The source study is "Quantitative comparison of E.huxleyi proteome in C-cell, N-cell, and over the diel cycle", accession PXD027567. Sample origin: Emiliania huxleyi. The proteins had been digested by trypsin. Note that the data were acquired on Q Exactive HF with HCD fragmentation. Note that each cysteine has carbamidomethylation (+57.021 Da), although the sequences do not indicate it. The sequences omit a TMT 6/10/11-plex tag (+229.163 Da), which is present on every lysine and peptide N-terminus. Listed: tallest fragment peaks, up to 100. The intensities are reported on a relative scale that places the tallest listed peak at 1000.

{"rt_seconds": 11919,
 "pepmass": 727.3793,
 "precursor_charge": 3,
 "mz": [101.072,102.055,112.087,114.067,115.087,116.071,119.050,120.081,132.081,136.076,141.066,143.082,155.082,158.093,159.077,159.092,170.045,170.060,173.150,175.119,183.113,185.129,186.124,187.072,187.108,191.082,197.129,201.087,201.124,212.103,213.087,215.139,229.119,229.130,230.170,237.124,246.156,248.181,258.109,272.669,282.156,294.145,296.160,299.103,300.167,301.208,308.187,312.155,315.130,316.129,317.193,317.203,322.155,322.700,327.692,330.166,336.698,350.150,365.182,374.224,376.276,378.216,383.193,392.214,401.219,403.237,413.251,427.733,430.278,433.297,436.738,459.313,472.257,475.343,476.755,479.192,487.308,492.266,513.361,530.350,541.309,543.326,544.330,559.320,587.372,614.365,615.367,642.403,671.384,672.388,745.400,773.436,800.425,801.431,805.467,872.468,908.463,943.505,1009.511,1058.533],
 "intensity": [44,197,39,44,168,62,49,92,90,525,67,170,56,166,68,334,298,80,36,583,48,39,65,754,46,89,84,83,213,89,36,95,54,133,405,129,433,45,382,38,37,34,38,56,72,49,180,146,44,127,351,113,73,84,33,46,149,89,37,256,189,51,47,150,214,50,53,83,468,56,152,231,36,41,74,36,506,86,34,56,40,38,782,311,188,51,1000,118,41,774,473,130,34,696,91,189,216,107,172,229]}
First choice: SGIGAGEAADLTYWELAAR
Confidence in the match: near certain
Lower-ranked matches: none
Chemical formula: C94[13C]4H151N24[15N]O31
Calculated mass: 2179.1112 Da
Share of listed intensity explained: 77%
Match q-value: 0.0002
Residues whose order the peaks leave open: none
Assignments: imm(E) 102.06; imm(R-NH3) 112.09; int. AA-CO 115.09; imm(Y) 136.08; int. AA 143.08; y1-NH3 158.09; int. GE-CO 159.08; imm(W) 159.09; y1 175.12; int. LA 185.13; int. GE 187.07; int. LT-H2O 197.13; int. EA 201.09; int. DL-CO 201.12; int. LT 215.14; int. DL 229.12; y2-NH3 229.13; whole tag 230.17; y2 246.16; int. AGE 258.11; y3-NH3 300.17; int. DLT-H2O 312.16; int. GAGE 315.13; int. WE 316.13; y3 317.19; b1 317.20; int. YW-CO 322.16; int. DLT 330.17; int. YW 350.15; b2 374.22; y4-NH3 413.25; y4 430.28; a3 459.31; int. YWE 479.19; b3 487.31; y5-H2O 541.31; b4 544.33; y5 559.32; a5 587.37; b5 615.37; b6 672.39; y6 745.40; a7 773.44; b7 801.43; b8 872.47; y7 908.46; b9 943.51; y8 1009.51; b10 1058.53